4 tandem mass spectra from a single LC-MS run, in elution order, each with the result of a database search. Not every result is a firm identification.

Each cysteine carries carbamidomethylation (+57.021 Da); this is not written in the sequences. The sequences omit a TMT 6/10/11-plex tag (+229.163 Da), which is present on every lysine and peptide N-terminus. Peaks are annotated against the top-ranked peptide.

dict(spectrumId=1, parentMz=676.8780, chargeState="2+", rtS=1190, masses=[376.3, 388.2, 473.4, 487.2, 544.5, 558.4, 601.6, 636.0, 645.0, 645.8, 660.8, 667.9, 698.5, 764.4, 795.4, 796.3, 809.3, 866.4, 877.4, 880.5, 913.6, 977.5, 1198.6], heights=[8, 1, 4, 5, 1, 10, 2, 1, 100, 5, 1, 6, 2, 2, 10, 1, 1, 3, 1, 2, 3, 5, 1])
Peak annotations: no ion series assigned
Sequence: not identified

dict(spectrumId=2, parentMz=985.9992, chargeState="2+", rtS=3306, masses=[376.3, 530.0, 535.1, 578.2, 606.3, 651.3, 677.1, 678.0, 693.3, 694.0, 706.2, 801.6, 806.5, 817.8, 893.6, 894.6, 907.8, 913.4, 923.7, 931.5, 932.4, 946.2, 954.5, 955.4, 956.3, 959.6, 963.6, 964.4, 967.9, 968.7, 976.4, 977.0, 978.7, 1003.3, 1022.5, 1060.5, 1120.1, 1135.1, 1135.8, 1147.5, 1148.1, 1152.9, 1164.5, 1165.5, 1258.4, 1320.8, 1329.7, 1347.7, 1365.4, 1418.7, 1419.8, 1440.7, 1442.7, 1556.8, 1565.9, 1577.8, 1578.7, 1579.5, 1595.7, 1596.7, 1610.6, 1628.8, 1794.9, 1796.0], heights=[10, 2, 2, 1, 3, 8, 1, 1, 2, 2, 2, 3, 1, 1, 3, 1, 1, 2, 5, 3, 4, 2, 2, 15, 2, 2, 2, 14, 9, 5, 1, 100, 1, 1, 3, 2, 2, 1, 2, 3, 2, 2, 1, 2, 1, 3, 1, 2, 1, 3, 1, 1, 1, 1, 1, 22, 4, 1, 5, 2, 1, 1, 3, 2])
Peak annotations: no ion series assigned
Sequence: no peptide assigned

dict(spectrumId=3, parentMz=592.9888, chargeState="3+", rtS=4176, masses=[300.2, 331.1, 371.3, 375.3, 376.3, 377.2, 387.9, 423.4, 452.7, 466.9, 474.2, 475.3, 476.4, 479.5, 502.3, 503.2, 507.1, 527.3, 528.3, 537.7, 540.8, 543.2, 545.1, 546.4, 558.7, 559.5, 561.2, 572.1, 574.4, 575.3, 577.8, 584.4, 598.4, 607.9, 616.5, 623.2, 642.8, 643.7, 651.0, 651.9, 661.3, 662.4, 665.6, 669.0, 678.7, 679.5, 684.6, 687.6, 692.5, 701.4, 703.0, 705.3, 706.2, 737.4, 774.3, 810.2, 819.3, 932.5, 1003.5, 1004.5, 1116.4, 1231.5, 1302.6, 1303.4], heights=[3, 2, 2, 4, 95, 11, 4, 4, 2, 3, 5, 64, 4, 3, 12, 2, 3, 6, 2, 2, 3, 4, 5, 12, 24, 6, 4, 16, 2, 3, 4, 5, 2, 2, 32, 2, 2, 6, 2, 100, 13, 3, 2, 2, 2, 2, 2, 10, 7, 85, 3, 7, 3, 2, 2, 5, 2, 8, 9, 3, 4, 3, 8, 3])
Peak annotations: y1 at 376.3, y3 at 546.4, b3 at 561.2, b8 at 1116.4, b8++ at 558.7, b9 at 1231.5, b9++ at 616.5, b11++ at 701.4, y4 or a4 at 661.3, y1 isotope at 377.2
Sequence: DTDQRSSPDVAK - 60% or DTDQRSSPDAVK - 15%
The order of two neighbouring residues is in doubt.

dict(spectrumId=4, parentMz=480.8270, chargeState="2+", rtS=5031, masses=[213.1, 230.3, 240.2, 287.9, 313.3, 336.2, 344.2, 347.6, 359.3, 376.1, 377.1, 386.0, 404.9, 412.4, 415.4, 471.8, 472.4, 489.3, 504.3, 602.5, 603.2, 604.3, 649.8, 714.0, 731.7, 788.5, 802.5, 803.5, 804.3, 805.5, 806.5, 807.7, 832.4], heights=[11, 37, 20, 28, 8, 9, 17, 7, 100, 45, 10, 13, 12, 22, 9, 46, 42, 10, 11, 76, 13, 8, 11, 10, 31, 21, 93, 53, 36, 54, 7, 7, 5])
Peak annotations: no ion series assigned
Sequence: none found

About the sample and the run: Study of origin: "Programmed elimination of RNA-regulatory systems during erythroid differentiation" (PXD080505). The study covers Homo sapiens and Mus musculus. Conditions of this sample: material: sorted blood reticulocytes; method: TMT multiplexed, SPS-MS3 with FAIMS; fraction: BPRP fraction 07. enzyme=trypsin. Method used for fragmentation: CID. Fragment tolerance: 0.5 m/z.